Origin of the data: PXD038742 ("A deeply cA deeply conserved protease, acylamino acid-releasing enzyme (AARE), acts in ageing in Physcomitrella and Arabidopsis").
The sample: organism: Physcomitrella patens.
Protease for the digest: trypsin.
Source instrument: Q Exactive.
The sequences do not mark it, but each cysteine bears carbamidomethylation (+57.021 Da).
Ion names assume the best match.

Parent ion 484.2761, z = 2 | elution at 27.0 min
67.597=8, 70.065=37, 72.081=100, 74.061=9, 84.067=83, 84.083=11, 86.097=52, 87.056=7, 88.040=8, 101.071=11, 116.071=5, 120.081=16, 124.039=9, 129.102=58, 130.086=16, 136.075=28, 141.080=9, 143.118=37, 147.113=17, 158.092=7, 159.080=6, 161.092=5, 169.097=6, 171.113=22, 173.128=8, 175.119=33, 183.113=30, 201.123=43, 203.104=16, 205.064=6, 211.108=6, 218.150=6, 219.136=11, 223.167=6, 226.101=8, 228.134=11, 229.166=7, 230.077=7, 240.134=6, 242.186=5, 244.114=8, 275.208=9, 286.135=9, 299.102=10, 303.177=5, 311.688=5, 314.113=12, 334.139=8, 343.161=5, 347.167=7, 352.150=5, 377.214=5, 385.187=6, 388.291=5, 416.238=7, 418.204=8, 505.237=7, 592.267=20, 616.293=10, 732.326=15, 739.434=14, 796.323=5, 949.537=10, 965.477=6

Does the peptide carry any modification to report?
No modification to report.

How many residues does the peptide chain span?
A total of 8 residues.

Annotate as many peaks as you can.
147.113 is y(1) +K, 275.208 is y(2) +K, 388.291 is y(3) +L, 739.434 is y(6) +STY, 129.102 is y(1)-H2O, 130.086 is y(1)-NH3, 211.108 is b(2)-H2O, 201.123 is a(2), 334.139 is STY-H2O internal, 352.150 is STY internal, 72.081 is immonium V, 74.061 is immonium T, 86.097 is immonium L/I, 136.075 is immonium Y

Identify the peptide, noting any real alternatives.
1) EVSTYLKK, high, 98%

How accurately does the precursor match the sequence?
The error is -1.0 ppm, given a calculated m/z of 484.2766.